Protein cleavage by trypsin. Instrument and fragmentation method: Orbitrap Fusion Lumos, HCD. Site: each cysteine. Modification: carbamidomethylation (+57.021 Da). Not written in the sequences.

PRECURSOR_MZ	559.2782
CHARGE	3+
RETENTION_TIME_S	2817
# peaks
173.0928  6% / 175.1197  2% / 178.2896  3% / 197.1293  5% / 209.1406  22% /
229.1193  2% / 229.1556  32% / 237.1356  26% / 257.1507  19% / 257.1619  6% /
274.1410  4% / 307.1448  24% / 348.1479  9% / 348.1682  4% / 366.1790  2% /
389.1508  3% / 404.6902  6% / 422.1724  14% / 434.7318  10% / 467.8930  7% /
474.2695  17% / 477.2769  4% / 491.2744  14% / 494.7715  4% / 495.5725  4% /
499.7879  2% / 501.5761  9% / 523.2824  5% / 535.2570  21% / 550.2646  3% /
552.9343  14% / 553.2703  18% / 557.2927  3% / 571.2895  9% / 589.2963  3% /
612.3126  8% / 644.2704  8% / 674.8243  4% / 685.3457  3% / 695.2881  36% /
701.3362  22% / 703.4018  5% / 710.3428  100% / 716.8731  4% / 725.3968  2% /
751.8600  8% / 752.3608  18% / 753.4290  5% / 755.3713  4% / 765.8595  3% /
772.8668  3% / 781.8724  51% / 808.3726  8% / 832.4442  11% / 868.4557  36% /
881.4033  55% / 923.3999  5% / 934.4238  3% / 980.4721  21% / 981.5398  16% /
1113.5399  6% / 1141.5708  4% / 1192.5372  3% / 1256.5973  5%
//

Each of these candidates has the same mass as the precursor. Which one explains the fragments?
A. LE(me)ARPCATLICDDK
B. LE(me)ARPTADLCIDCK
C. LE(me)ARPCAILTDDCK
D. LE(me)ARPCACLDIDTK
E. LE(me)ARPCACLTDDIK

Selected: B, LE(me)ARPTADLCIDCK. Matched b and y ion counts: 5 for A, 21 for B, 8 for C, 5 for D and 5 for E.

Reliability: fairly confident
Annotation: y2 (307.1448); y3 (422.1724); y4 (535.2570); y5 (695.2881); y5++ (348.1479); y6 (808.3726); y6++ (404.6902); y7 (923.3999); y10 (1192.5372); y11++ (674.8243); y12++ (710.3428); y13++ (781.8724); b2 (257.1507); b7 (753.4290); b8 (868.4557); b8++ (434.7318); b9 (981.5398); b9++ (491.2744); b10 (1141.5708); b10++ (571.2895); b12++ (685.3457); y12-H2O++ (701.3362); y13-H2O++ (772.8668); a2 (229.1556); p-H2O+++ (553.2703); int TA (173.0928); int DL (229.1193); int DLC (389.1508)